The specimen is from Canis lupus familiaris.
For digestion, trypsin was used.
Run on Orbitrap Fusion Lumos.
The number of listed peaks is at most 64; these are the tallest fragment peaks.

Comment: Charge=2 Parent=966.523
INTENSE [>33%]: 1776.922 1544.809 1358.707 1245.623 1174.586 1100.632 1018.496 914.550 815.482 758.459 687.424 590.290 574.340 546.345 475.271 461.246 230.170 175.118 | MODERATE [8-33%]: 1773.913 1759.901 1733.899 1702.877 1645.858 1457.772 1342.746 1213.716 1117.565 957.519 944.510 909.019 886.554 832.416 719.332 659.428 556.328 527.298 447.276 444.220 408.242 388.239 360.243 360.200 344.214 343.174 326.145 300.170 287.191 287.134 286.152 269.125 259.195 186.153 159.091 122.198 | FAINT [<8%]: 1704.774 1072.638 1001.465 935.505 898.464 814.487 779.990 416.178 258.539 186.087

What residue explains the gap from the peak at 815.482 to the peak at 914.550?
The observed gap, 99.068, agrees with the residue mass of valine (V), 99.068.

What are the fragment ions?
175.118	y1 +R
360.200	y3 +GQ
461.246	y4 +T
590.290	y5 +E
719.332	y6 +E
832.416	y7 +L
1018.496	y8 +W
1117.565	y9 +V
1174.586	y10 +G
1245.623	y11 +A
1358.707	y12 +I
1457.772	y13 +V
1544.809	y14 +S
1645.858	y15 +T
287.191	b1 +[+229.1629]-G
388.239	b2 +T
475.271	b3 +S
574.340	b4 +V
687.424	b5 +I
758.459	b6 +A
815.482	b7 +G
914.550	b8 +V
1100.632	b9 +W
1213.716	b10 +L
1342.746	b11 +E
286.152	y2-NH3
343.174	y3-NH3
444.220	y4-NH3
1001.465	y8-NH3
556.328	b4-H2O
259.195	a1
360.243	a2
447.276	a3
546.345	a4
659.428	a5
886.554	a8
1072.638	a9
957.519	parent-H2O(2+)
186.087	internal-GQ
269.125	internal-TGQ-H2O
287.134	internal-TGQ
300.170	internal-WL
416.178	internal-ETGQ
159.091	W immonium
230.170	cleaved tag

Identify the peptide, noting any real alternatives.
* [+229.1629]-GTSVIAGVWLEETGQR - 99%

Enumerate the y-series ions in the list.
y1, y3, y4, y5, y6, y7, y8, y9, y10, y11, y12, y13, y14 and y15.

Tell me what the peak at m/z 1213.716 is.
The ion observed at m/z 1213.716 is b10. It represents the first 10 residues (GTSVIAGVWL), charge 1+.

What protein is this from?
Plectin (PLEC, A0A8I3N0L9), residues 3101 to 3116.

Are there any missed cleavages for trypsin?
There are none.